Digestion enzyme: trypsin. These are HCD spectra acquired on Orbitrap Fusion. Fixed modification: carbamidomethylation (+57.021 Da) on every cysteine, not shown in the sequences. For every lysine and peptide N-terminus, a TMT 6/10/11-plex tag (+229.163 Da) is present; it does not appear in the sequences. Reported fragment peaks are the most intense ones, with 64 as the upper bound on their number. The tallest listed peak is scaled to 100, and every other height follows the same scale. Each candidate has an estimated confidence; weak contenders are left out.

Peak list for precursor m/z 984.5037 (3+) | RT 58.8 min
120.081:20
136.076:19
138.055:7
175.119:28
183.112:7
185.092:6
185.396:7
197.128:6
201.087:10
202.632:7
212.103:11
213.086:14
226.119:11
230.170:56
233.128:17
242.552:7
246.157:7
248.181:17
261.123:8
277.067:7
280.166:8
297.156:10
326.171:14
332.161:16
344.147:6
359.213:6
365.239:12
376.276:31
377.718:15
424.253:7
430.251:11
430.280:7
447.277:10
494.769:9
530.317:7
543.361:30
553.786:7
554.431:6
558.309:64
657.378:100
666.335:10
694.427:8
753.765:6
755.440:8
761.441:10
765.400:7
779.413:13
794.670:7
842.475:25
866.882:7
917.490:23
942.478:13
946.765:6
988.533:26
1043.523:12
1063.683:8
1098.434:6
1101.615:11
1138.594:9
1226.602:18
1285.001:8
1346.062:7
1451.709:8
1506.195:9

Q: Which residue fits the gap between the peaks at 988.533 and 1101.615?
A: With a residue mass of 113.084, leucine or isoleucine (L/I) matches the gap of 113.082.

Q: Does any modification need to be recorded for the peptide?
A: Yes, it carries oxidation on M15.

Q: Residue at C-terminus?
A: That is arginine (R).

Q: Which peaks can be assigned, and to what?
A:
- 175.119: y1 +R
- 246.157: y2 +A
- 430.280: y4 +LA
- 543.361: y5 +L
- 755.440: y7 +PD
- 842.475: y8 +S
- 359.213: b1 +E
- 430.251: b2 +A
- 558.309: b3 +Q
- 657.378: b4 +V
- 917.490: b6 +PY
- 988.533: b7 +A
- 1101.615: b8 +L
- 1226.602: y12-64
- 530.317: a3
- 185.092: int SP
- 197.128: int VP
- 213.086: int PD
- 233.128: int PY-28
- 261.123: int PY
- 326.171: int PDL
- 332.161: int PYA
- 120.081: imm F
- 136.076: imm Y
- 230.170: whole tag

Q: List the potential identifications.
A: EAQVPYALQTFAIGM[Oxidation]EDSPDLLAAR (99%)

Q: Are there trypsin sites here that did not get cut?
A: It has none.

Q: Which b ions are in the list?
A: b1, b2, b3, b4, b6, b7 and b8.

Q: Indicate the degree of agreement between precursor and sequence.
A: The error is -1.9 ppm, given a calculated m/z of 984.5056.